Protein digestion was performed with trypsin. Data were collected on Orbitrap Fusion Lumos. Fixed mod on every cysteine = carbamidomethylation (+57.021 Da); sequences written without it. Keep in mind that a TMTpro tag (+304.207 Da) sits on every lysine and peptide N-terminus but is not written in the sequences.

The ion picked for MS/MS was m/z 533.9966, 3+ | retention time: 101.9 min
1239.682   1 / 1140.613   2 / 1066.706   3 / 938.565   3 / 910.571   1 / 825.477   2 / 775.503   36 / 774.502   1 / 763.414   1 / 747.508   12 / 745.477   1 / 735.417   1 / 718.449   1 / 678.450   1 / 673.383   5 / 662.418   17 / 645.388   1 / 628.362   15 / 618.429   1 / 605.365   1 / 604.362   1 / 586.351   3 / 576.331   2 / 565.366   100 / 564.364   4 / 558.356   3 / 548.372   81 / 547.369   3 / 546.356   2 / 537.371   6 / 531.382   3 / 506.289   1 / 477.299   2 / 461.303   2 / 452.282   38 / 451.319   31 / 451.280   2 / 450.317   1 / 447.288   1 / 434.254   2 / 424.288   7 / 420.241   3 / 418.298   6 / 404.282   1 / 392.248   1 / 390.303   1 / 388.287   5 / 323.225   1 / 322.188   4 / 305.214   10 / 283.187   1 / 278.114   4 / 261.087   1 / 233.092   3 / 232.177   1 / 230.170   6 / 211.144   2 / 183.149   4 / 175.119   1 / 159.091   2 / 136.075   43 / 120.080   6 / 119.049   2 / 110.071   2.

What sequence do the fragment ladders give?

Precursor (3+) at m/z 533.9966: neutral mass 1598.968 Da.

Take water plus a proton (19.018) as the start and read the y series from the C-terminus:
y1 451.319: +432.301 = K(+304.21)
y2 548.372: +97.053 = P
y4 825.477: +277.105 = a gap that fits N + Y (order open)
Remainder from the last y ion to MH+: 774.50 = a stretch of undetermined residues

Reading from the N-terminal end, the b series starts at a proton (1.007):
b1 452.282: +451.275 = F with the terminal +304.21
b2 565.366: +113.084 = L/I
b3 662.418: +97.052 = P
b4 775.503: +113.085 = L/I
b5 938.565: +163.062 = Y
Spacing between the final b ion and MH+ minus water: 643.40 = a stretch of undetermined residues

Across the two ladders, b 938.565 to the complement of y 548.372: 114.05 = N

Matched peptide: FLPIYNPK. Calculated mass: 1598.968 Da. Caveat: nothing in these steps tells L from I.

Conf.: very high, 99%
Peak identities: 565.366 b(2); 548.372 y(2); 136.075 imm(Y); 452.282 b(1); 775.503 b(4); 451.319 y(1); 662.418 b(3); 747.508 a(4); 305.214 whole tag; 424.288 a(1); 120.080 imm(F); 537.371 a(2); 278.114 internal YN; 183.149 internal LP-CO; 938.565 b(5); 825.477 y(4); 211.144 internal LP; 645.388 y(3)-NH3; 910.571 a(5)